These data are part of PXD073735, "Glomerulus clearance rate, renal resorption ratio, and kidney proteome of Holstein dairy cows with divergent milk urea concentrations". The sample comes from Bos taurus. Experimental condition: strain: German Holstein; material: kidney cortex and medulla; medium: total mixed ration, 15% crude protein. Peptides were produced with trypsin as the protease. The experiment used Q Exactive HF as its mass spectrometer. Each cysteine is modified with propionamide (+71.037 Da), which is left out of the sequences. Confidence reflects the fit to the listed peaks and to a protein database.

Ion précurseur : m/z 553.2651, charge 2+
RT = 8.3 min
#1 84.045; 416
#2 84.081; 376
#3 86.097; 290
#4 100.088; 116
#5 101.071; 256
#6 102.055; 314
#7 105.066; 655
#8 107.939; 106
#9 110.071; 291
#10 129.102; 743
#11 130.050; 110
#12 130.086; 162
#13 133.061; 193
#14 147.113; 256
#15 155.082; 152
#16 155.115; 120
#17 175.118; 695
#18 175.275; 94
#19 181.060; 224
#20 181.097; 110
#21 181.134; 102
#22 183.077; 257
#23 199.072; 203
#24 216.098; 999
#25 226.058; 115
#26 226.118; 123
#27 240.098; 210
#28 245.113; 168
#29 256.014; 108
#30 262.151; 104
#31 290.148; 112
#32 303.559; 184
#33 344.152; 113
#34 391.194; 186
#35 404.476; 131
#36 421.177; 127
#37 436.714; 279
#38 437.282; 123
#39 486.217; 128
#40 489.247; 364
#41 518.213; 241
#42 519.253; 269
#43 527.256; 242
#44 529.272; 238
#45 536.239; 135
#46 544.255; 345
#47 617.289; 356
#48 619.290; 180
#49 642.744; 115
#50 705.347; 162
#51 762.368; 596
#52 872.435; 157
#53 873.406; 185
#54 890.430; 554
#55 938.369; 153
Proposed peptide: SQQGSVQTDR (confidence 99%)
Chemical formula: C42H72N16O19; Theoretical neutral mass: 1104.5160 Da; Precursor mass error: -0.3 ppm; Matched intensity: 40%; Backbone bonds with an ion: 7 of 9; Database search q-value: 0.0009; Stretches of unproven order: S1-Q2, S5-V6
Peak labels: 84.045 imm. Q-NH3, 101.071 imm. Q, 175.118 y1, 199.072 b2-NH3, 216.098 b2, 290.148 y2, 344.152 b3, 391.194 y3, 436.714 y8-H2O++, 519.253 y4, 544.255 p-H2O++, 705.347 y6, 762.368 y7, 872.435 y8-H2O, 873.406 y8-NH3, 890.430 y8